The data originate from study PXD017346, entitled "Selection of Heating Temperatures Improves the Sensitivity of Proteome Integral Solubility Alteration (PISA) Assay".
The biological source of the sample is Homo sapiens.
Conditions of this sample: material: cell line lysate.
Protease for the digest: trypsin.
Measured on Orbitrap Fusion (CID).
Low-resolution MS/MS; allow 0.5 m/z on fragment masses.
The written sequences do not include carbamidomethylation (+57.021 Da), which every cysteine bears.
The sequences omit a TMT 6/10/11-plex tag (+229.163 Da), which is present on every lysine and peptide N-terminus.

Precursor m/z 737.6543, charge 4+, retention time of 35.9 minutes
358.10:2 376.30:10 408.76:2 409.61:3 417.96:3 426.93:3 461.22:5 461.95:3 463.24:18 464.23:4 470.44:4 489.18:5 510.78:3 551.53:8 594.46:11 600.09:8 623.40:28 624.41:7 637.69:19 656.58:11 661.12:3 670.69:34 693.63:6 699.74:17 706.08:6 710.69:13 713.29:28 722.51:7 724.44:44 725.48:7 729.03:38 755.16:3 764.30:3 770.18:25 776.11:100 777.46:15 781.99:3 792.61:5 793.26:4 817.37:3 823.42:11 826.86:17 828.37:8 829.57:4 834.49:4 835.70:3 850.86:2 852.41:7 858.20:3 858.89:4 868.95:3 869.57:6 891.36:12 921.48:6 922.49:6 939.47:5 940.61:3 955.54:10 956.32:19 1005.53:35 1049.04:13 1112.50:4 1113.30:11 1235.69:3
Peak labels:
376.30,y1
463.24,y2
464.23,y2 isotope
623.40,y3
624.41,y3 isotope
656.58,b9 2+
713.29,b10 2+
724.44,y4
725.48,y4 isotope
826.86,b12 2+
834.49,y5-H2O
852.41,y5
891.36,b13 2+
921.48,y6-H2O
922.49,y6-NH3
939.47,y6
940.61,y6 isotope
955.54,b14 2+
1005.53,b15 2+
1049.04,b16 2+
Best hit: TRLENQNLLIQVEEVSQTCSK
Probability: 99%
Chemical formula: C119[13C]8H217N33[15N]2O42S | Theoretical neutral mass: 2946.5850 Da | Explained intensity: 38% | Bonds covered: 11 of 20 | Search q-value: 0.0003